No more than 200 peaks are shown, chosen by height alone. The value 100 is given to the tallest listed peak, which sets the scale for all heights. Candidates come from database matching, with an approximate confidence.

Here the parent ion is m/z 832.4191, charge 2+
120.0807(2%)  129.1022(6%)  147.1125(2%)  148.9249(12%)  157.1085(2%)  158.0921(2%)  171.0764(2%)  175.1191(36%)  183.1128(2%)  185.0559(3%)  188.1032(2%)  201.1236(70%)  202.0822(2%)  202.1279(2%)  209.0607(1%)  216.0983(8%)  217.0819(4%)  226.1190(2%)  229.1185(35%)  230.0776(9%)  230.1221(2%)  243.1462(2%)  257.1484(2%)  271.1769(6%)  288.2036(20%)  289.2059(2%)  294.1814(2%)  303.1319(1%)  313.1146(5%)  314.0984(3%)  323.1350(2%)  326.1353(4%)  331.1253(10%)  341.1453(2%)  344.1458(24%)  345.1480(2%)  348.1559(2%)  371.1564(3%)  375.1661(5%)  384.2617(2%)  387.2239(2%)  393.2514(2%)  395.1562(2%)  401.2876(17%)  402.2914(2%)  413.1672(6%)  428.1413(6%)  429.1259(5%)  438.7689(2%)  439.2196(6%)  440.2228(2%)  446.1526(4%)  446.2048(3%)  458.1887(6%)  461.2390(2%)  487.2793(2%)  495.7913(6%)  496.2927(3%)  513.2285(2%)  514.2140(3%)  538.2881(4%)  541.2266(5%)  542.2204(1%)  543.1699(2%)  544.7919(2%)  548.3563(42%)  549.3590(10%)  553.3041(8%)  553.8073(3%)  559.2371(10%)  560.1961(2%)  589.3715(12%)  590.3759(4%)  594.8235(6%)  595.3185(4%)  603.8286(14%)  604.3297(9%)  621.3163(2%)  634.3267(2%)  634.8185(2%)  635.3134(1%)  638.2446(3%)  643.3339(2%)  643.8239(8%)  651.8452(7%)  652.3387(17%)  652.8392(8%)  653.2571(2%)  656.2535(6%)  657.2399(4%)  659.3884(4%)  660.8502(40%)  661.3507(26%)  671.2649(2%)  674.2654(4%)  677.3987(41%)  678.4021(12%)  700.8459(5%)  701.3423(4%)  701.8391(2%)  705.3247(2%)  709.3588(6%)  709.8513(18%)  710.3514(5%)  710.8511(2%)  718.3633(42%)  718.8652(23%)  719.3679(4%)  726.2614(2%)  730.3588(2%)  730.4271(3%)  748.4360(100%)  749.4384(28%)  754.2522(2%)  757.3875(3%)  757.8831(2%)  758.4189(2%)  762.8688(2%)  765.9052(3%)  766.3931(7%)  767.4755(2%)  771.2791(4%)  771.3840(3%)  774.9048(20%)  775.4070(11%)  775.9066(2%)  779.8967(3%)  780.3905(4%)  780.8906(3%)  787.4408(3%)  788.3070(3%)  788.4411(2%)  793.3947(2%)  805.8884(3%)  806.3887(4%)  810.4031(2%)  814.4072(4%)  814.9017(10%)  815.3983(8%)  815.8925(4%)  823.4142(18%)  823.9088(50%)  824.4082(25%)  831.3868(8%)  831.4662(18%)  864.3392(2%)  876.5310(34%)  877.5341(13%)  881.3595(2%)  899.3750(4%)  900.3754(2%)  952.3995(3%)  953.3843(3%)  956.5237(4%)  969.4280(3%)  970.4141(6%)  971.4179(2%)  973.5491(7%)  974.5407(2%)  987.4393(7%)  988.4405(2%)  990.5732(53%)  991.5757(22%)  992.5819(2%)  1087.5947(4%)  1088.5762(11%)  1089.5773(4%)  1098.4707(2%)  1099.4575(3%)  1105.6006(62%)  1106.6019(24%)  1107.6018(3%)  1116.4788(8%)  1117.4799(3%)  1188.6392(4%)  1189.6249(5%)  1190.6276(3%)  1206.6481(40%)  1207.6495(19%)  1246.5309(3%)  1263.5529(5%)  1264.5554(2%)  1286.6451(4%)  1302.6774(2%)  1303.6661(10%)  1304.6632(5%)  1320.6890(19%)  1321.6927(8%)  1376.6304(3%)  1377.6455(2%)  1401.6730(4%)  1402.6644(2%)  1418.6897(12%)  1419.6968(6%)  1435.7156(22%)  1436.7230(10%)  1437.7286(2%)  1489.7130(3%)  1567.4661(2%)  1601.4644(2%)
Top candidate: DLDNTDNKAEFIIR
Certainty: 99%
Mods: none; Precursor error: +1.4 ppm; Share of listed intensity explained: 84%; Bonds covered: 13 of 13
Marked peaks: 175.1191 -> y1+ +R | 288.2036 -> y2+ +I | 401.2876 -> y3+ +I | 548.3563 -> y4+ +F | 677.3987 -> y5+ +E | 748.4360 -> y6+ +A | 876.5310 -> y7+ +K | 438.7689 -> y7++ | 990.5732 -> y8+ +N | 495.7913 -> y8++ | 1105.6006 -> y9+ +D | 553.3041 -> y9++ | 1206.6481 -> y10+ +T | 603.8286 -> y10++ | 1320.6890 -> y11+ +N | 660.8502 -> y11++ | 1435.7156 -> y12+ +D | 718.3633 -> y12++ | 774.9048 -> y13++ +L | 229.1185 -> b2+ +DL | 344.1458 -> b3+ +D | 458.1887 -> b4+ +N | 559.2371 -> b5+ +T | 674.2654 -> b6+ +D | 788.3070 -> b7+ +N | 987.4393 -> b9+ +KA | 1116.4788 -> b10+ +E | 1263.5529 -> b11+ +F | 1376.6304 -> b12+ +I | 1489.7130 -> b13+ +I | 157.1085 -> y1-H2O+ | 158.0921 -> y1-NH3+ | 271.1769 -> y2-NH3+ | 384.2617 -> y3-NH3+ | 659.3884 -> y5-H2O+ | 730.4271 -> y6-H2O+ | 973.5491 -> y8-NH3+ | 487.2793 -> y8-NH3++ | 1087.5947 -> y9-H2O+ | 1088.5762 -> y9-NH3+ | 544.7919 -> y9-NH3++ | 1188.6392 -> y10-H2O+ | 1189.6249 -> y10-NH3+ | 594.8235 -> y10-H2O++ | 1302.6774 -> y11-H2O+ | 1303.6661 -> y11-NH3+ | 651.8452 -> y11-H2O++ | 652.3387 -> y11-NH3++ | 1418.6897 -> y12-NH3+ | 709.3588 -> y12-H2O++ | 709.8513 -> y12-NH3++ | 765.9052 -> y13-H2O++ | 766.3931 -> y13-NH3++ | 326.1353 -> b3-H2O+ | 541.2266 -> b5-H2O+ | 656.2535 -> b6-H2O+ | 657.2399 -> b6-NH3+ | 771.2791 -> b7-NH3+ | 899.3750 -> b8-NH3+ | 969.4280 -> b9-H2O+ | 970.4141 -> b9-NH3+ | 1098.4707 -> b10-H2O+ | 1099.4575 -> b10-NH3+ | 1246.5309 -> b11-NH3+ | 201.1236 -> a2+ | 823.4142 -> parent-H2O++ | 823.9088 -> parent-NH3++ | 188.1032 -> NT-CO internal | 202.0822 -> DN-CO internal | 216.0983 -> NT internal | 217.0819 -> TD internal | 230.0776 -> DN internal | 243.1462 -> NK internal | 313.1146 -> DNT-H2O internal | 331.1253 -> DNT internal | 348.1559 -> AEF internal | 446.1526 -> DNTD internal | 461.2390 -> AEFI internal | 120.0807 -> imm. F | 202.1279 -> a2+ M+1 | 230.1221 -> b2+ M+1 | 289.2059 -> y2+ M+1 | 345.1480 -> b3+ M+1 | 402.2914 -> y3+ M+1 | 496.2927 -> y8++ M+1 | 549.3590 -> y4+ M+1 | 553.8073 -> y9++ M+1 | 604.3297 -> y10++ M+1 | 652.8392 -> y11-NH3++ M+1 | 661.3507 -> y11++ M+1 | 678.4021 -> y5+ M+1 | 710.3514 -> y12-NH3++ M+1 | 710.8511 -> y12-NH3++ M+2 | 718.8652 -> y12++ M+1 | 719.3679 -> y12++ M+2 | 749.4384 -> y6+ M+1 | 775.4070 -> y13++ M+1 | 775.9066 -> y13++ M+2 | 824.4082 -> parent-NH3++ M+1 | 877.5341 -> y7+ M+1 | 900.3754 -> b8-NH3+ M+1 | 971.4179 -> b9-NH3+ M+1 | 988.4405 -> b9+ M+1 | 991.5757 -> y8+ M+1 | 992.5819 -> y8+ M+2 | 1089.5773 -> y9-NH3+ M+1 | 1106.6019 -> y9+ M+1 | 1107.6018 -> y9+ M+2 | 1117.4799 -> b10+ M+1 | 1190.6276 -> y10-NH3+ M+1 | 1207.6495 -> y10+ M+1 | 1264.5554 -> b11+ M+1 | 1304.6632 -> y11-NH3+ M+1 | 1321.6927 -> y11+ M+1 | 1377.6455 -> b12+ M+1 | 1419.6968 -> y12-NH3+ M+1 | 1436.7230 -> y12+ M+1 | 1437.7286 -> y12+ M+2

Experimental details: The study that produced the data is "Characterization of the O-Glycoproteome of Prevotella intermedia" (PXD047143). The sample was obtained from Prevotella intermedia ATCC 25611 = DSM 20706. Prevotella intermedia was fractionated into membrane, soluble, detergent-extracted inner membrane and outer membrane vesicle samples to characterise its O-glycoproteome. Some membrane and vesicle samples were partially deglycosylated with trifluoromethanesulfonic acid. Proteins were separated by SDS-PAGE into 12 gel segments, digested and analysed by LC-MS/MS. Conditions of this sample: strain: ATCC 25611. Enzyme used for proteolysis: trypsin. Measurements were performed with Orbitrap Fusion Lumos as the instrument.